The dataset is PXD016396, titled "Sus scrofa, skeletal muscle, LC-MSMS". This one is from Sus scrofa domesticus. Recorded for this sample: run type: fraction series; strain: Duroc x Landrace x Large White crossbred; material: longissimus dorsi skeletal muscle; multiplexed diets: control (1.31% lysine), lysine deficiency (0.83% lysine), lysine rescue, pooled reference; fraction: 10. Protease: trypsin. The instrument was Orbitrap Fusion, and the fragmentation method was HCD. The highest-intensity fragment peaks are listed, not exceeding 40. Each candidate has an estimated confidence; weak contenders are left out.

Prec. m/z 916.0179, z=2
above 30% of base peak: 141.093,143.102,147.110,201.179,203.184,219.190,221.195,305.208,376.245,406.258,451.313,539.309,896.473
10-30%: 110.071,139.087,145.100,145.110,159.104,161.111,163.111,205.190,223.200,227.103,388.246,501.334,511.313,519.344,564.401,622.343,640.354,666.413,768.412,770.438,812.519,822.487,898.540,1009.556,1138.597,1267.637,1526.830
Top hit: (itraq8)-AYTQQIEELK(itraq8) - 99%
Modifications: an iTRAQ 8-plex tag on the N-terminus and an iTRAQ 8-plex tag on K10 | Formula: C68[13C]14H135N19[15N]2O25 | Precursor mass error: -7.4 ppm | Backbone bonds with an ion: 9 of 9 | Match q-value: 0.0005 | Specificity: one end was not made by the enzyme
Fragment assignments: {"cleaved tag": 305.208, "b1": 376.245, "y1": 451.313, "a2": 511.313, "b2": 539.309, "y2": 564.401, "b3-H2O": 622.343, "b3": 640.354, "b4": 768.412, "y4": 822.487, "b5": 896.473, "b6": 1009.556, "b7": 1138.597, "b8": 1267.637}